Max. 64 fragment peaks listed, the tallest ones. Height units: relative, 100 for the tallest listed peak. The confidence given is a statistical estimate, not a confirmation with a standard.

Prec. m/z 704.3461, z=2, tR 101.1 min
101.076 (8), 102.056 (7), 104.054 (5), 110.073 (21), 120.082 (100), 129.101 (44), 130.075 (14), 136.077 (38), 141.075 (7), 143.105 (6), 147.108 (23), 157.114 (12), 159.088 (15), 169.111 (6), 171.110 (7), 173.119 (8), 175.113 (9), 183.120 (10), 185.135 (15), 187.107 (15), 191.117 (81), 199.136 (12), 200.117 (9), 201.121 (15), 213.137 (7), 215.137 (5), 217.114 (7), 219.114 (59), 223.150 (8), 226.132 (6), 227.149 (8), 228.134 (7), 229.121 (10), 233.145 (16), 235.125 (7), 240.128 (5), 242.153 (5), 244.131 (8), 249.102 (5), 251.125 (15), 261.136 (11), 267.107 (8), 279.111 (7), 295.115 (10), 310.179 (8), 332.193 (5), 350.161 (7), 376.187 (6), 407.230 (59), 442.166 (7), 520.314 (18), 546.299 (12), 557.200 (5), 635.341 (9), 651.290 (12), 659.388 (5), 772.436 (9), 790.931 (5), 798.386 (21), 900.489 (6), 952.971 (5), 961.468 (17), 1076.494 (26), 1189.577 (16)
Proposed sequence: AFLDYYDLPYK
Reliability: 99%
Molecular formula: C70H94N12O19
Theoretical neutral mass: 1406.6758 Da
Error: +1.3 ppm
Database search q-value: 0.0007
Peak annotations: 120.082: Imm-F | 136.077: Imm-Y | 191.117: a2 | 219.114: b2 | 229.121: int. LD | 310.179: y2 | 376.187: int. FLD | 407.230: y3 | 520.314: y4 | 635.341: y5 | 961.468: y7 | 1076.494: y8 | 1189.577: y9

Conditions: The sample originates from Solanum tuberosum. Sample details: material: tuber tissue. The enzyme used for digestion was trypsin. Instrument | Q Exactive.